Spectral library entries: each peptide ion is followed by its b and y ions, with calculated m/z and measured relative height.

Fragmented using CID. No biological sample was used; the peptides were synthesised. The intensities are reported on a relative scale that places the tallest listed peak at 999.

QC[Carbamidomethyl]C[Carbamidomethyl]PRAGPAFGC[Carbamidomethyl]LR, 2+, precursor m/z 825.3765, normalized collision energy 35
(288.2030 96) [y2]
(289.0965 86) [b2]
(410.7104 29) [y7++]
(415.6734 43) [b7++]
(448.2337 52) [y3]
(449.1272 160) [b3]
(464.1998 16) [b8++]
(474.7396 12) [y9++]
(505.2551 357) [y4]
(546.1799 51) [b4]
(552.7902 65) [y10++]
(573.2526 35) [b10++]
(601.3166 847) [y11++]
(601.7633 847) [b11++]
(652.3235 331) [y5]
(681.3319 501) [y12++]
(681.7786 501) [b12++]
(702.2810 235) [b5]
(723.3607 99) [y6]
(738.3207 385) [b13++]
(761.3472 582) [y13++]
(773.3181 258) [b6]
(820.4134 253) [y7]
(830.3396 30) [b7]
(877.4349 999) [y8]
(927.3924 27) [b8]
(948.4720 956) [y9]
(998.4295 218) [b9]
(1104.5731 23) [y10]
(1145.4979 210) [b10]
(1201.6259 51) [y11]
(1202.5194 124) [b11]
(1361.6565 18) [y12]
(1362.5500 98) [b12]
(1475.6340 665) [b13]
(1521.6871 10) [y13]

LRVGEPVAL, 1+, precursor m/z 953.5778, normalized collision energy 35
(270.1924 13) [b2]
(302.2074 6) [y3]
(369.2609 12) [b3]
(399.2602 146) [y4]
(426.2823 79) [b4]
(528.3028 9) [y5]
(555.3250 951) [b5]
(585.3243 5) [y6]
(652.3777 23) [b6]
(684.3926 28) [y7]
(751.4461 73) [b7]
(822.4832 238) [b8]
(840.4938 999) [y8]

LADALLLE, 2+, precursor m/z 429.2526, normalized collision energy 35
(148.0604 368) [y1]
(185.1284 35) [b2]
(261.1445 724) [y2]
(300.1554 32) [b3]
(371.1925 101) [b4]
(374.2286 541) [y3]
(484.2766 722) [b5]
(487.3126 89) [y4]
(558.3497 21) [y5]
(597.3607 727) [b6]
(673.3767 44) [y6]
(710.4447 999) [b7]
(744.4138 7) [y7]

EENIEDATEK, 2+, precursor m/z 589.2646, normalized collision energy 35
(259.0925 26) [b2]
(276.1554 18) [y2]
(282.1372 1) [y5++]
(346.6585 1) [y6++]
(373.1354 19) [b3]
(377.2031 62) [y3]
(403.2005 4) [y7++]
(448.2402 68) [y4]
(460.2220 63) [y8++]
(486.2195 33) [b4]
(524.7433 4) [y9++]
(563.2672 305) [y5]
(615.2620 14) [b5]
(692.3098 999) [y6]
(730.2890 10) [b6]
(801.3261 6) [b7]
(805.3938 84) [y7]
(902.3738 14) [b8]
(919.4367 102) [y8]
(1031.4164 7) [b9]
(1048.4794 1) [y9]

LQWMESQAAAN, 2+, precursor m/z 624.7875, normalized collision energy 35
(204.0979 105) [y2]
(242.1499 63) [b2]
(275.1350 60) [y3]
(346.1721 145) [y4]
(428.2292 134) [b3]
(474.2307 137) [y5]
(559.2697 464) [b4]
(561.2627 983) [y6]
(688.3123 999) [b5]
(690.3053 203) [y7]
(775.3444 138) [b6]
(821.3458 183) [y8]
(903.4029 260) [b7]
(974.4400 202) [b8]
(1007.4251 28) [y9]
(1045.4772 449) [b9]
(1116.5143 724) [b10]
(1135.4836 12) [y10]